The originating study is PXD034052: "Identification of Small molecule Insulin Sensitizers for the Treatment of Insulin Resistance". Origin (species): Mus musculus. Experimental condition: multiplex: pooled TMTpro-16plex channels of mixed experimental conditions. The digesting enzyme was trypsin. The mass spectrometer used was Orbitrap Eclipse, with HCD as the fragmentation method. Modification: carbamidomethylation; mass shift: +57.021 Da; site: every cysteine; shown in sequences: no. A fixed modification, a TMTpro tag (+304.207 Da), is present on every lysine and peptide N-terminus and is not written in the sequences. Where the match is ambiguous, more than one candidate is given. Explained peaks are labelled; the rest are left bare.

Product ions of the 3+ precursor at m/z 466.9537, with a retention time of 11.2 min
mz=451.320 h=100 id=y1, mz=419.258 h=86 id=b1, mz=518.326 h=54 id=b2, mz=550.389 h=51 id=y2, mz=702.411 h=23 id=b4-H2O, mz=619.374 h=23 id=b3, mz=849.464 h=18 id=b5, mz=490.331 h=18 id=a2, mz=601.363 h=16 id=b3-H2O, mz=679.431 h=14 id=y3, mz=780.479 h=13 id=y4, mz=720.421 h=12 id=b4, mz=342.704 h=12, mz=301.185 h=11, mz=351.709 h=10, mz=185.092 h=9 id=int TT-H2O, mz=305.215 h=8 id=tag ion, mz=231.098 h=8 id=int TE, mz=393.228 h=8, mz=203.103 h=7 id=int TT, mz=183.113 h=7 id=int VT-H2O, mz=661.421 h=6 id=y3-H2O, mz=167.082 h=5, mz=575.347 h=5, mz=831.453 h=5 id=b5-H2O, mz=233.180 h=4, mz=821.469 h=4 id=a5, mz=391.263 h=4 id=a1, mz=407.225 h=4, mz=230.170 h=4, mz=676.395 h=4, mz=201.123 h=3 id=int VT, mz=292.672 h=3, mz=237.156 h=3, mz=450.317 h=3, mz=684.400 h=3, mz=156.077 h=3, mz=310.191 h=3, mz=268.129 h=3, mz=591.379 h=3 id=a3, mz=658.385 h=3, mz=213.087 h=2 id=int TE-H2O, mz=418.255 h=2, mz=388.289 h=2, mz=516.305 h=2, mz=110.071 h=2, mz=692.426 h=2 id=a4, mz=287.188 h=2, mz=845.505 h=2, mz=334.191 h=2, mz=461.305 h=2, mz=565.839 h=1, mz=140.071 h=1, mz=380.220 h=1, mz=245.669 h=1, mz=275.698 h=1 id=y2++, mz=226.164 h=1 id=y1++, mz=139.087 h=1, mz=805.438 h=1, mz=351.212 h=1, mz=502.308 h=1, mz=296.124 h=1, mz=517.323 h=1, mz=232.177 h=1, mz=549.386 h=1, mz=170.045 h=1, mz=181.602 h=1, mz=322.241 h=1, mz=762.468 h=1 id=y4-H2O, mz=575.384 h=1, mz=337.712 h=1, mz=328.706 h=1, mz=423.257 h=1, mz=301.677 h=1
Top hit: NVTTEVK (near certain)
Theoretical neutral mass: 1397.8375 Da; Explained intensity: 79%; Backbone bonds with an ion: 6 of 6; Protein: Elongation factor 1-alpha 1 (Eef1a1, P10126); Position in protein: 284-290; Organism: Mus musculus; Measured neutral mass: 1397.839 Da; Order taken from the database: none